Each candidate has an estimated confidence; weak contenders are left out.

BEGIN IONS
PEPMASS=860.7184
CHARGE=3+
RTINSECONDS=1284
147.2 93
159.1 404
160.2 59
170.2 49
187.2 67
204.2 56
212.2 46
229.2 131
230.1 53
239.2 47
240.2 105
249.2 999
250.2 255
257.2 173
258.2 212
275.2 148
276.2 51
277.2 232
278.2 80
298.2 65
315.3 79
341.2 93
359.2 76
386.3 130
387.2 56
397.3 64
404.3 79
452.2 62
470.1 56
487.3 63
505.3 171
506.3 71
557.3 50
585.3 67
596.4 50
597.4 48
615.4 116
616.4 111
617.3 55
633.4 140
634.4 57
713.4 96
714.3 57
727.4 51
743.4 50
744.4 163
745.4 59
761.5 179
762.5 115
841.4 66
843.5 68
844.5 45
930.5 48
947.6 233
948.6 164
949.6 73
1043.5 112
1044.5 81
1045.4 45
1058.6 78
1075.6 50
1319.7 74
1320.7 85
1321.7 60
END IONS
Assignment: YIMDNSHQQSDWQSVQQTEQK [99%]
Formula: C108H162N32O40S
Mass error: -0.5 ppm
Backbone bonds with an ion: 10 of 20
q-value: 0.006
Observed mass: 2579.133 Da
Residues the ladder does not order: Y1-I2, M3-D11, S14-V15
Annotated peaks: 147.2 is y1+, 159.1 is imm W, 249.2 is a2+, 257.2 is y2-H2O+, 258.2 is y2-NH3+, 275.2 is y2+, 277.2 is b2+, 386.3 is y3-H2O+, 404.3 is y3+, 487.3 is y4-H2O+, 505.3 is y4+, 506.3 is y4+ M+1, 615.4 is y5-H2O+, 633.4 is y5+, 634.4 is y5+ M+1, 743.4 is y6-H2O+, 744.4 is y6-NH3+ or b12-H2O++, 761.5 is y6+, 762.5 is y6+ M+1, 930.5 is y8-NH3+, 947.6 is y8+, 948.6 is y8+ M+1, 1058.6 is y9-NH3+, 1075.6 is y9+, 1319.7 is b11+

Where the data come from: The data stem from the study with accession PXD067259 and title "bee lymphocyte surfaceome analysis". Taxon: Apis mellifera. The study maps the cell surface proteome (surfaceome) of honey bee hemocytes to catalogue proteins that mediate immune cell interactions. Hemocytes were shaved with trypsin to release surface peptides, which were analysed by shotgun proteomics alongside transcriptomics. Hemolymph hemocytes pelleted, washed with EDTA-DPBS or EDTA-ABC, cell-surface shaving with trypsin 1 h at 37°C, supernatant further digested 16 h, Omix tip cleanup; nano LC (uPAC column) on Orbitrap Exploris 240, 60 min DDA shotgun. Cleavage enzyme: trypsin. Acquired on Orbitrap Exploris 240 with HCD. MS2 resolution: low (0.5 m/z tolerance).